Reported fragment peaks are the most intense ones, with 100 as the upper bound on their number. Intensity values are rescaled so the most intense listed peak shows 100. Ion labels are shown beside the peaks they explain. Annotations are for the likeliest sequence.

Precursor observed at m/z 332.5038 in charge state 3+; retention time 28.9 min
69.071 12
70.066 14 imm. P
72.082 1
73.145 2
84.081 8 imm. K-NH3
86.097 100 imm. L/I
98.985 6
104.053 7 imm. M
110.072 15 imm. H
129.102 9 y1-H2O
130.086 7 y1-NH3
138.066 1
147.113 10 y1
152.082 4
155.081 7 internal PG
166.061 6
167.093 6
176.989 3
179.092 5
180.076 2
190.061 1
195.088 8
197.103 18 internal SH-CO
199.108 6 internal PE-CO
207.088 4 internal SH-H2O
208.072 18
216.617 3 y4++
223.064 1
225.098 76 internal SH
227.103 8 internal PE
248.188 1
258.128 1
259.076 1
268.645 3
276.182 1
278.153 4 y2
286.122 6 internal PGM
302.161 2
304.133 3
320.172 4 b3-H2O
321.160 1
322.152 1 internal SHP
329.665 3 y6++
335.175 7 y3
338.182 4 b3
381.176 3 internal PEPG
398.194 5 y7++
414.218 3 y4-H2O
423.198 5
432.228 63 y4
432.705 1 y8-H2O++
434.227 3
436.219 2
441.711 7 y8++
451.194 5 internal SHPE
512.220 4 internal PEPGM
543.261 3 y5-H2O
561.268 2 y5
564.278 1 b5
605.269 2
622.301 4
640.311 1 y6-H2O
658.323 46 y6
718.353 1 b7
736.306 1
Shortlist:
1. ISHPEPGMK | 99%
Modifications: none; Molecular formula: C43H70N12O13S; Calculated mass: 994.4906 Da; Mass error: -1.0 ppm; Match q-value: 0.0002; Species: Segatella baroniae; Observed mass: 994.490 Da; Order taken from the database: none

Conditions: This one is from Segatella baroniae B14. Recorded for this sample: strain: B14; material: cells; medium: M2-B. Proteins were proteolysed with trypsin. The instrument was Q Exactive HF, and the fragmentation method was HCD.